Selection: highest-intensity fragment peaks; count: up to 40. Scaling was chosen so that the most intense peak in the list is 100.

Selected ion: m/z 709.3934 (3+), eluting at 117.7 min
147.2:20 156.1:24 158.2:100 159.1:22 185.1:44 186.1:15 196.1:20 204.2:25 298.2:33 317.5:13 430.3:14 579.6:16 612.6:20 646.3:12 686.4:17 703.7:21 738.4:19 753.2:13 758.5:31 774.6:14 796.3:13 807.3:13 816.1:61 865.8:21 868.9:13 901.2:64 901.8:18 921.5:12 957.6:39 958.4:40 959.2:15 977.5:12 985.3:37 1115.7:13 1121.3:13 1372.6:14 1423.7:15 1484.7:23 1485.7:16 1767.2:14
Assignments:
mz,ion
147.2,y1
204.2,y2
317.5,y3
430.3,y4
612.6,y11++
758.5,y13++
816.1,y14++
865.8,y15++
901.2,y16++
957.6,y17++
774.6,b6
1484.7,b12
185.1,a1
298.2,a2
703.7,precursor-H2O+++
1485.7,b12 iso1
Possible peptides: {"[+26.0157]-WLAVDYENVRPDIVLLGK": 0.85}
Calculated mass: 2125.1572 Da; Bonds covered: 12 of 17; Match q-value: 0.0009; Species: Homo sapiens; Measured neutral mass: 2125.158 Da; Order not shown by the fragments: N8-D12, I13-V14

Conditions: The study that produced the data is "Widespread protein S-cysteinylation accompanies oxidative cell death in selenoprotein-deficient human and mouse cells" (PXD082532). Species in the dataset: Homo sapiens and Mus musculus. Recorded for this sample: extract: in-gel tryptic digest. The enzyme used for digestion was trypsin. Recorded with HCD fragmentation (instrument: Orbitrap Fusion Lumos). Fragment tolerance: 0.5 m/z.